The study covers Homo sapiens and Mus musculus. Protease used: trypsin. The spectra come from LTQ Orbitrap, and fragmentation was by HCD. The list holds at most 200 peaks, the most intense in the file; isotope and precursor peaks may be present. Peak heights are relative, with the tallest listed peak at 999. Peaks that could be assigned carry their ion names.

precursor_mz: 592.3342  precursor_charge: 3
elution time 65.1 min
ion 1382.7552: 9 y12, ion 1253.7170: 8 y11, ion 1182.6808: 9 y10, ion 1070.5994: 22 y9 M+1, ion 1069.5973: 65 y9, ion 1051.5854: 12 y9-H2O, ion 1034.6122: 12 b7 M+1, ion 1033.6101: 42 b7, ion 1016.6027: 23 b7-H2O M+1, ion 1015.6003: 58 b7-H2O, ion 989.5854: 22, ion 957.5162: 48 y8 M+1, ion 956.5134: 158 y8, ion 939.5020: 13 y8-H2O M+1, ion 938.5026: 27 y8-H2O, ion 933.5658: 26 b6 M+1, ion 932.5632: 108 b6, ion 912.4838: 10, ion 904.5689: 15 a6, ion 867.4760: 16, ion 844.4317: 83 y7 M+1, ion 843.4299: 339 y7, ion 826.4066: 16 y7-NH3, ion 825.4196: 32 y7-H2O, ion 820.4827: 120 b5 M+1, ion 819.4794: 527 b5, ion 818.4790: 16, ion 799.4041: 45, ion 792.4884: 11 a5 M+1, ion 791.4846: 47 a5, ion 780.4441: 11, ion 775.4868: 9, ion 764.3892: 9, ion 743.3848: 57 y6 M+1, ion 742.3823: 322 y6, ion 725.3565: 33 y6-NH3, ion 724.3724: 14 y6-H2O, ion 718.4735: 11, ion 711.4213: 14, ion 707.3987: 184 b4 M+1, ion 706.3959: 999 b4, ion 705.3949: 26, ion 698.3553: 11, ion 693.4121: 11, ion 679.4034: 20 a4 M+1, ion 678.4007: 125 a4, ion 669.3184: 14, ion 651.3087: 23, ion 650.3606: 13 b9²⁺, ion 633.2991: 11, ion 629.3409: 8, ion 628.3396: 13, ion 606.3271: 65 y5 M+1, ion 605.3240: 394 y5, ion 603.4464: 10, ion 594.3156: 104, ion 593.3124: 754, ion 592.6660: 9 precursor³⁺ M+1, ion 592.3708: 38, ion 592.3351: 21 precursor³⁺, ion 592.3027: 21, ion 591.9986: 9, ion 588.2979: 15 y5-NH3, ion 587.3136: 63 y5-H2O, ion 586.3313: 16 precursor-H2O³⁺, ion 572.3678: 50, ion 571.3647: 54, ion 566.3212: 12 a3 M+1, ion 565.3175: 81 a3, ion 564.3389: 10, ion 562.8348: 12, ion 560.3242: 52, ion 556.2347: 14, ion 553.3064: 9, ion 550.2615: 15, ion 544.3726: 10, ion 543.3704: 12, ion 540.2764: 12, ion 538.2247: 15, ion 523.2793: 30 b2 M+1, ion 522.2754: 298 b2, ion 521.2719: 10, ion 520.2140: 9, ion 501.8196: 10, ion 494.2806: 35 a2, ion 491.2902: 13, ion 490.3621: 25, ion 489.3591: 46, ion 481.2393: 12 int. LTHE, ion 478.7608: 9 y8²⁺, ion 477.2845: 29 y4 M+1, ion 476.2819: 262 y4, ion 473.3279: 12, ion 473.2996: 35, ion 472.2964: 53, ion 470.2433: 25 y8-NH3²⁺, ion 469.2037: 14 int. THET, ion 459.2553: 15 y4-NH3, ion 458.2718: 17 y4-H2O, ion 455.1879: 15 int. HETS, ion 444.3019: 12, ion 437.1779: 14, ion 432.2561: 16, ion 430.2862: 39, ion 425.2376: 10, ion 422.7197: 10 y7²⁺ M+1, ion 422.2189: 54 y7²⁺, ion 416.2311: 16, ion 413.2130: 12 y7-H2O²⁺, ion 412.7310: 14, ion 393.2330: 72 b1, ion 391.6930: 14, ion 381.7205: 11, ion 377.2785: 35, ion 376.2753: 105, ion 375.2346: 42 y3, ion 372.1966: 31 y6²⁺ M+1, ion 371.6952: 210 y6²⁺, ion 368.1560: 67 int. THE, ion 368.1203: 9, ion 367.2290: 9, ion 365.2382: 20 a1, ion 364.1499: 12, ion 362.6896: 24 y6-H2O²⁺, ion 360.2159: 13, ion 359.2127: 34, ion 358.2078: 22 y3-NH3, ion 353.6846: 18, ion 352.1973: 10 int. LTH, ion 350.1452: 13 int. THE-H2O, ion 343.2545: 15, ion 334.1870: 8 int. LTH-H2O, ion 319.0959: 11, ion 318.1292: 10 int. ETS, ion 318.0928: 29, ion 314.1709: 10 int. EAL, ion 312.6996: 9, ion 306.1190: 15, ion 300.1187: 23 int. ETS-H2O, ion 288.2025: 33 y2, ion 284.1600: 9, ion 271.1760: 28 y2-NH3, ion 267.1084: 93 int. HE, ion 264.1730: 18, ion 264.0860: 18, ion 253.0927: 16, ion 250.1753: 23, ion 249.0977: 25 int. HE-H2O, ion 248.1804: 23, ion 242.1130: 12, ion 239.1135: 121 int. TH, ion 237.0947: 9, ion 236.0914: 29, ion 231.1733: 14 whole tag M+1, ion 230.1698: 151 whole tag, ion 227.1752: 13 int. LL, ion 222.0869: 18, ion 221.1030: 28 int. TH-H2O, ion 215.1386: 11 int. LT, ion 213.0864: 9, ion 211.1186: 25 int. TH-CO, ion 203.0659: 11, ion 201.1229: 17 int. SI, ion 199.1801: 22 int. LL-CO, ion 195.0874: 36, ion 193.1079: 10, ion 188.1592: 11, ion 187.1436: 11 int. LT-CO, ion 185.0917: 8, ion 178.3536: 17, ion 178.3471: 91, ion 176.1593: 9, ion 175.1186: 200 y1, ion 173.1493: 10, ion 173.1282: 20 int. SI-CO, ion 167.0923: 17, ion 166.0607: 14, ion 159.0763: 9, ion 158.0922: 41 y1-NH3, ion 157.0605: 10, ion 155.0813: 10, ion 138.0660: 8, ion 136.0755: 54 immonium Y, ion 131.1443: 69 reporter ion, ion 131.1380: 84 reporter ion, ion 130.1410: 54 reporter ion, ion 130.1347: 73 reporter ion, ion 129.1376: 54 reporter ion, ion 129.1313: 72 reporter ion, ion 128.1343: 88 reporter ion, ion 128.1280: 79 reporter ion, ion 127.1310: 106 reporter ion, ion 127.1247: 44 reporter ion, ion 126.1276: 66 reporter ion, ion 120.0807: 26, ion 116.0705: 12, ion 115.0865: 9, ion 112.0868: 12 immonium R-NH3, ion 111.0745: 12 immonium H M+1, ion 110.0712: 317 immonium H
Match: [+229.1629]-YEALLLTHETSIR
Estimated probability: 99%
Also possible: none close
PTMs: a TMT 6/10/11-plex tag on the N-terminus
Theoretical neutral mass: 1773.9828 Da
Error: -1.1 ppm
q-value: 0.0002
Protein: Fibrinogen gamma chain (Fgg, Q8VCM7)
Organism: Mus musculus
Measured neutral mass: 1773.981 Da
Order not shown by the fragments: none